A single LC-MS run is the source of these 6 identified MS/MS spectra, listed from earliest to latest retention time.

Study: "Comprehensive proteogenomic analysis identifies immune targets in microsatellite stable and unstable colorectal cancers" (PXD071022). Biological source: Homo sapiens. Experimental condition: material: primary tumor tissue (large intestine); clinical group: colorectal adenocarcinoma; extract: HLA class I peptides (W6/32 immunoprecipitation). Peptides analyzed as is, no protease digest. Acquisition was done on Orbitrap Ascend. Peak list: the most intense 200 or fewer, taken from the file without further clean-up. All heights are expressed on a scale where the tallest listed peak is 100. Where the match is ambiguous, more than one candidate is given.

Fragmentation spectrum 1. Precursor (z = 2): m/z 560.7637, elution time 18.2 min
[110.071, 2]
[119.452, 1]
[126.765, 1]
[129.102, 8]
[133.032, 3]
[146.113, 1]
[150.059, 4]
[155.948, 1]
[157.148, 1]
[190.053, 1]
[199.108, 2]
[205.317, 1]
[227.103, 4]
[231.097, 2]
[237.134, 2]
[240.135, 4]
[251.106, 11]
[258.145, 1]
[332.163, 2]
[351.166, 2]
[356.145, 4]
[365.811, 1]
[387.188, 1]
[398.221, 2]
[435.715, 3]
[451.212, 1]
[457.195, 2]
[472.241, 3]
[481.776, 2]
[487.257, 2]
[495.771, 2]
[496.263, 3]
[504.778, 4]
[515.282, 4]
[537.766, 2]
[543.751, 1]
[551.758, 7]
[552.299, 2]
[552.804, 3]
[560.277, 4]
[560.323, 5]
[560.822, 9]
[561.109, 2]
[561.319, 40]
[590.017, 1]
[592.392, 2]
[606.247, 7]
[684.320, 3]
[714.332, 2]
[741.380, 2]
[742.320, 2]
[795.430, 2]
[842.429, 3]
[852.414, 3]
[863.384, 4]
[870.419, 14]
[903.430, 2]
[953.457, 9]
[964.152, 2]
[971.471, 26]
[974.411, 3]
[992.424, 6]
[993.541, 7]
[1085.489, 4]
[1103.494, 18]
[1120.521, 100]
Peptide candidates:
1. KEKEPEETM, probability 99%
Modifications: none
Precursor mass error: +0.9 ppm
Neutral mass: 1119.513 Da
Fragment assignments: 150.059 [y1]; 251.106 [y2]; 606.247 [y5]; 863.384 [y7]; 992.424 [y8]; 258.145 [b2]; 515.282 [b4]; 741.380 [b6]; 870.419 [b7]; 435.715 [b7²⁺]; 971.471 [b8]; 974.411 [y8-H2O]; 240.135 [b2-H2O]; 852.414 [b7-H2O]; 953.457 [b8-H2O]; 842.429 [a7]; 551.758 [precursor-H2O²⁺]; 1120.521 [precursor]; 356.145 [int(EPE)]; 387.188 [int(EKE)]; 457.195 [int(PEET)]

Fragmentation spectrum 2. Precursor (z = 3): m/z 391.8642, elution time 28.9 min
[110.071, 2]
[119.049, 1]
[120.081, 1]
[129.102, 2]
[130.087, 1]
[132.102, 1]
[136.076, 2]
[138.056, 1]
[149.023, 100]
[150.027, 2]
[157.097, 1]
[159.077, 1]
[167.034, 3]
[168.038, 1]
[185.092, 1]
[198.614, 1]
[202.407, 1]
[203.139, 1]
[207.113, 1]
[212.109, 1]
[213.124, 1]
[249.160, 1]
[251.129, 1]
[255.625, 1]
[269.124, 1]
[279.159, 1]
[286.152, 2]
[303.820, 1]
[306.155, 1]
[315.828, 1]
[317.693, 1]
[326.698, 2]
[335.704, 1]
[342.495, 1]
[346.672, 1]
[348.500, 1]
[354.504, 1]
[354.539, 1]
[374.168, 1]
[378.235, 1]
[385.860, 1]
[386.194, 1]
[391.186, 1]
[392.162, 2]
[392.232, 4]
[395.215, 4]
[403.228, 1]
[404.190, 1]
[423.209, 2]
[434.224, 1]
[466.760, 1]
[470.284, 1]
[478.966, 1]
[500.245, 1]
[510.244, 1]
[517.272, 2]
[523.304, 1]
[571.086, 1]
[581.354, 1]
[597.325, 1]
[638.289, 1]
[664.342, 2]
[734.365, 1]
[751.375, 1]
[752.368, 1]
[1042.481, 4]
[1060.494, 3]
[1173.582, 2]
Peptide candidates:
1. REHSFNRDL, probability 90%
Modifications: none
Precursor mass error: +1.8 ppm
Neutral mass: 1172.571 Da
Fragment assignments: 132.102 [y1]; 403.228 [y3]; 517.272 [y4]; 664.342 [y5]; 751.375 [y6]; 251.129 [y6³⁺]; 286.152 [b2]; 423.209 [b3]; 212.109 [b3²⁺]; 510.244 [b4]; 255.625 [b4²⁺]; 1042.481 [b8]; 500.245 [y4-NH3]; 269.124 [b2-NH3]; 395.215 [a3]; 385.860 [precursor-H2O³⁺]; 1173.582 [precursor]; 110.071 [H immonium]; 120.081 [F immonium]

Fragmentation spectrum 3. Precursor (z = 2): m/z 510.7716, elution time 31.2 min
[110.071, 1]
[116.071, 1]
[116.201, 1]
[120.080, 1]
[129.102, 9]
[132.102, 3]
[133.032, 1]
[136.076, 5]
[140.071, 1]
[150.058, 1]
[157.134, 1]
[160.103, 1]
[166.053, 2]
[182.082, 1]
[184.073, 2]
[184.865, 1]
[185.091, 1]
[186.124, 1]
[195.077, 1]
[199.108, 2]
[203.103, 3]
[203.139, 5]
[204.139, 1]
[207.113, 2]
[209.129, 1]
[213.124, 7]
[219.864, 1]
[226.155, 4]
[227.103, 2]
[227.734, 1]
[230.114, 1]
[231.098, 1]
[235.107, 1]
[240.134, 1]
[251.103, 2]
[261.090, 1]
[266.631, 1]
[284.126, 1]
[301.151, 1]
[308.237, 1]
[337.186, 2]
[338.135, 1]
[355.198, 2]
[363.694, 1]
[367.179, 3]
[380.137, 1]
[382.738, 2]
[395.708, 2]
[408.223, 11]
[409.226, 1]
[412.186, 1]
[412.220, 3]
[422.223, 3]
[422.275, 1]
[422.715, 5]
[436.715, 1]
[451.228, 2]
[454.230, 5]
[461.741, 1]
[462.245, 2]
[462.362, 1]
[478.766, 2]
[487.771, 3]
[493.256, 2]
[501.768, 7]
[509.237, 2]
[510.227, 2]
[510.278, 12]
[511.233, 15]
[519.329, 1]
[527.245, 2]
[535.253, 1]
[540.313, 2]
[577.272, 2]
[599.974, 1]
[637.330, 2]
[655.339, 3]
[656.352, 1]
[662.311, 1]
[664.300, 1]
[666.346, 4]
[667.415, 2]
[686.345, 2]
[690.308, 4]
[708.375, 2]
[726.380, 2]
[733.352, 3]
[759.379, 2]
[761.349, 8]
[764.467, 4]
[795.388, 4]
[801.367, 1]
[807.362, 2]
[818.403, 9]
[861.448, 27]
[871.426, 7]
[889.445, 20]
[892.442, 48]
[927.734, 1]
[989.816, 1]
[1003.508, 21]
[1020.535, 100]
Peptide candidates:
1. KPEGKDYAL, probability 99%
Modifications: none
Precursor mass error: -0.1 ppm
Neutral mass: 1019.529 Da
Fragment assignments: 132.102 [y1]; 203.139 [y2]; 666.346 [y6]; 795.388 [y7]; 892.442 [y8]; 226.155 [b2]; 355.198 [b3]; 412.220 [b4]; 540.313 [b5]; 655.339 [b6]; 818.403 [b7]; 889.445 [b8]; 209.129 [b2-NH3]; 337.186 [b3-H2O]; 637.330 [b6-H2O]; 871.426 [b8-H2O]; 436.715 [b8-NH3²⁺]; 861.448 [a8]; 501.768 [precursor-H2O²⁺]; 1020.535 [precursor]; 284.126 [int(PEG)]; 301.151 [int(GKD)]; 527.245 [int(PEGKD)]; 690.308 [int(PEGKDY)]; 136.076 [Y immonium]

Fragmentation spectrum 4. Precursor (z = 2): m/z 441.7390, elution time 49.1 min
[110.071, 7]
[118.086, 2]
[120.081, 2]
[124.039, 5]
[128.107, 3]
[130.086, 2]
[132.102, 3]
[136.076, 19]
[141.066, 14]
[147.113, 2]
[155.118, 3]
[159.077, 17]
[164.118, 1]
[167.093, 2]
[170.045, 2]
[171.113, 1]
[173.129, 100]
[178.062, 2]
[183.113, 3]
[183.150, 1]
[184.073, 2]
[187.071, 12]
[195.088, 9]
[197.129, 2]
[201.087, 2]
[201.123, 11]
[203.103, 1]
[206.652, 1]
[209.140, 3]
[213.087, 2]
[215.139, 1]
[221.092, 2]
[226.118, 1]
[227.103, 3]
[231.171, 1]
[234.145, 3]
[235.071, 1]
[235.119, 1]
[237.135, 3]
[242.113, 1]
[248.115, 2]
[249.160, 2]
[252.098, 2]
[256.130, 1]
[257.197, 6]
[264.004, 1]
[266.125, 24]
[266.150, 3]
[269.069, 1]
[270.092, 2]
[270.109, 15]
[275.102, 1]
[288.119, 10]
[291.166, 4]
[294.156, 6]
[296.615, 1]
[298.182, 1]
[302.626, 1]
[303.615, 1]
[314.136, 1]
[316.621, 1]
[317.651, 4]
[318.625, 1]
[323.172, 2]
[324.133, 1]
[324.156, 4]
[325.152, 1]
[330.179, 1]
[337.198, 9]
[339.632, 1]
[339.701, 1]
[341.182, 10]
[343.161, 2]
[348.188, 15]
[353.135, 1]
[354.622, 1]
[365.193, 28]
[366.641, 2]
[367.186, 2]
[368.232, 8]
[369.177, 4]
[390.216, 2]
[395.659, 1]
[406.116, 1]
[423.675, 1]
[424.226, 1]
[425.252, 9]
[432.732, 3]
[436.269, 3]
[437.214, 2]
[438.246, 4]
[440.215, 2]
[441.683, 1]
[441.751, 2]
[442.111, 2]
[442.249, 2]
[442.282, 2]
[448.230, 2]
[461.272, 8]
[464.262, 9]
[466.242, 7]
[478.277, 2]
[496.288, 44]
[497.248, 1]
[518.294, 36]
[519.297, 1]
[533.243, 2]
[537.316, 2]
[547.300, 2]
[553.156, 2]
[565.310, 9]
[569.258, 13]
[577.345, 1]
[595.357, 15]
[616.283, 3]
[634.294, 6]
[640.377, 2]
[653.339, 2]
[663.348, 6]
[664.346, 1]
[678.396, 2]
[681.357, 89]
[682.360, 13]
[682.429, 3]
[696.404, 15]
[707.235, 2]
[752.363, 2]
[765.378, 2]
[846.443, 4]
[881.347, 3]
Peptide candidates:
1. GETVAGHVL, probability 99%
Modifications: none
Precursor mass error: +3.1 ppm
Neutral mass: 881.463 Da
Fragment assignments: 132.102 [y1]; 231.171 [y2]; 368.232 [y3]; 425.252 [y4]; 496.288 [y5]; 595.357 [y6]; 298.182 [y6²⁺]; 696.404 [y7]; 187.071 [b2]; 288.119 [b3]; 678.396 [y7-H2O]; 339.701 [y7-H2O²⁺]; 270.109 [b3-H2O]; 369.177 [b4-H2O]; 634.294 [b7-H2O]; 317.651 [b7-H2O²⁺]; 367.186 [b8-H2O²⁺]; 159.077 [a2]; 432.732 [precursor-H2O²⁺]; 266.125 [int(AGH)]; 294.156 [int(GHV)]; 365.193 [int(VAGH)]; 110.071 [H immonium]

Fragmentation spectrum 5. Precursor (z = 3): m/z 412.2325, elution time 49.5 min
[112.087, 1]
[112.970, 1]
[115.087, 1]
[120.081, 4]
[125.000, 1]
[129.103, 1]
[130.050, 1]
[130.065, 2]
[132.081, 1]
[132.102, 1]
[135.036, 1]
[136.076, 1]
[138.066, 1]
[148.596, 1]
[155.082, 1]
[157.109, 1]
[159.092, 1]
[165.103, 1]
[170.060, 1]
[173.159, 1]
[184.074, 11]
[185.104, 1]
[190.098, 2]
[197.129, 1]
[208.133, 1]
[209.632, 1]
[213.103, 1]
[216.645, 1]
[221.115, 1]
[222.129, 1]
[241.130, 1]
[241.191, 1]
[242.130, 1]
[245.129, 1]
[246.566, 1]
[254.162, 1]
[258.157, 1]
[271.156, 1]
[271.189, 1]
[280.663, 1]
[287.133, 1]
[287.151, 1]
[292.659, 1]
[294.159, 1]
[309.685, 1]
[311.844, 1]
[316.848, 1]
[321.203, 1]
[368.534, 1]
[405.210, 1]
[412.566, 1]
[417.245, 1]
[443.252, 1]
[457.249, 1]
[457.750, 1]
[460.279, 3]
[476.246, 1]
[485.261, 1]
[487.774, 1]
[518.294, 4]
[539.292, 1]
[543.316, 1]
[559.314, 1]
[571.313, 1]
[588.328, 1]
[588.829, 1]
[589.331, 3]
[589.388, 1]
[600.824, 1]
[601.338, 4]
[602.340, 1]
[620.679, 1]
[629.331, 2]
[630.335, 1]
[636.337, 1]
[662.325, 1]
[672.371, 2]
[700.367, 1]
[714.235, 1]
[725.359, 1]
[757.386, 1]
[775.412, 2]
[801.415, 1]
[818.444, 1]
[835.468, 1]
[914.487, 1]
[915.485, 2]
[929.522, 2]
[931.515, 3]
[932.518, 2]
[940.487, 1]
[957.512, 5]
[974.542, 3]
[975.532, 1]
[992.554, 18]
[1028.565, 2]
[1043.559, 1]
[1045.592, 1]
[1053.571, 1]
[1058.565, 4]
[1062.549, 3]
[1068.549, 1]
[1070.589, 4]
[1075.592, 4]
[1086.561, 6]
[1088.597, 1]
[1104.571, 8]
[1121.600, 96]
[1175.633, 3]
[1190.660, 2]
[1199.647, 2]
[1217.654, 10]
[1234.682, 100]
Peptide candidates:
1. FRRWATREL, probability 90%
Modifications: none
Precursor mass error: +2.1 ppm
Neutral mass: 1233.676 Da
Fragment assignments: 132.102 [y1]; 417.245 [y3]; 518.294 [y4]; 589.331 [y5]; 775.412 [y6]; 931.515 [y7]; 460.279 [b3]; 818.444 [b6]; 974.542 [b7]; 487.774 [b7²⁺]; 914.487 [y7-NH3]; 457.249 [y7-H2O²⁺]; 457.750 [y7-NH3²⁺]; 1070.589 [y8-NH3]; 287.151 [b2-NH3]; 443.252 [b3-NH3]; 222.129 [b3-NH3²⁺]; 629.331 [b4-NH3]; 700.367 [b5-NH3]; 801.415 [b6-NH3]; 957.512 [b7-NH3]; 1086.561 [b8-NH3]; 1234.682 [precursor]; 112.087 [R-NH3 immonium]; 120.081 [F immonium]; 159.092 [W immonium]; 630.335 [b4-NH3 iso1]; 932.518 [y7 iso1]

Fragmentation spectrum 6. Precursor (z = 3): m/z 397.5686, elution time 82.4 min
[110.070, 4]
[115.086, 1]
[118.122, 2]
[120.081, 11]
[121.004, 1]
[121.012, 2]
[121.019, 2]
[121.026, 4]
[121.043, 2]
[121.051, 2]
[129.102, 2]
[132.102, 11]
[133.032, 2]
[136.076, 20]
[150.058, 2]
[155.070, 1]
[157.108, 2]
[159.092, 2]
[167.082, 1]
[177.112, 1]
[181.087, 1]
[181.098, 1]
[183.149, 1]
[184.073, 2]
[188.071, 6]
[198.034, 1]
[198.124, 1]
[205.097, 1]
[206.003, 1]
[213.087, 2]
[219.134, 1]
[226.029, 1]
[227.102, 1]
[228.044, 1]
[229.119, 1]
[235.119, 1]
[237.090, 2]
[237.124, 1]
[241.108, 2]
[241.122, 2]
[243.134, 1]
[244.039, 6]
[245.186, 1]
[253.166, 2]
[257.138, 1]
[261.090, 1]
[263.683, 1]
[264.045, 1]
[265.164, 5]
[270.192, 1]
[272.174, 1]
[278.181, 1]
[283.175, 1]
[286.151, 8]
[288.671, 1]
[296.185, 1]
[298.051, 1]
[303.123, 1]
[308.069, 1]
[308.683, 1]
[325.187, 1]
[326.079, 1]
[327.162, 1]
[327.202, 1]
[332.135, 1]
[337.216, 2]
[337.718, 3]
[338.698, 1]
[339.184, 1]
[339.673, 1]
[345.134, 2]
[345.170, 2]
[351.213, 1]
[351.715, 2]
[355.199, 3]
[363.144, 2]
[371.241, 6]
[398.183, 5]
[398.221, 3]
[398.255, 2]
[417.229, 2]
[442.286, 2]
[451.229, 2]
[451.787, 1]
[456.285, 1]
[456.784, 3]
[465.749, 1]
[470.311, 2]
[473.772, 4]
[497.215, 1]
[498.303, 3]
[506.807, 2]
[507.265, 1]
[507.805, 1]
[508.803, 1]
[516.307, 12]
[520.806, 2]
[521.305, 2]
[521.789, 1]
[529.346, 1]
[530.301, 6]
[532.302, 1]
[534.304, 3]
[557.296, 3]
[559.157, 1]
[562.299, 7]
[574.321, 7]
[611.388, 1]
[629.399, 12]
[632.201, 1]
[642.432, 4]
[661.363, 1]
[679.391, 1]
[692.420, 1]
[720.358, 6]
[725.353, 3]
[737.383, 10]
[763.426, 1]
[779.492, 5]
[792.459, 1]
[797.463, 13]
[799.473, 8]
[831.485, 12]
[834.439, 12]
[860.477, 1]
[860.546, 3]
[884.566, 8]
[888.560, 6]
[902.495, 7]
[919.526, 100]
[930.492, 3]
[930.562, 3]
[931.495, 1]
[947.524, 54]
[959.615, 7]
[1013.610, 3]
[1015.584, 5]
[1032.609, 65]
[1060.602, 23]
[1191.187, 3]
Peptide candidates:
1. RELYLRVEL, probability 99%
Modifications: none
Precursor mass error: +1.7 ppm
Neutral mass: 1189.684 Da
Fragment assignments: 132.102 [y1]; 629.399 [y5]; 792.459 [y6]; 286.151 [b2]; 562.299 [b4]; 831.485 [b6]; 530.301 [b8²⁺]; 243.134 [y2-H2O]; 498.303 [y4-H2O]; 611.388 [y5-H2O]; 521.789 [b8-NH3²⁺]; 371.241 [a3]; 534.304 [a4]; 136.076 [Y immonium]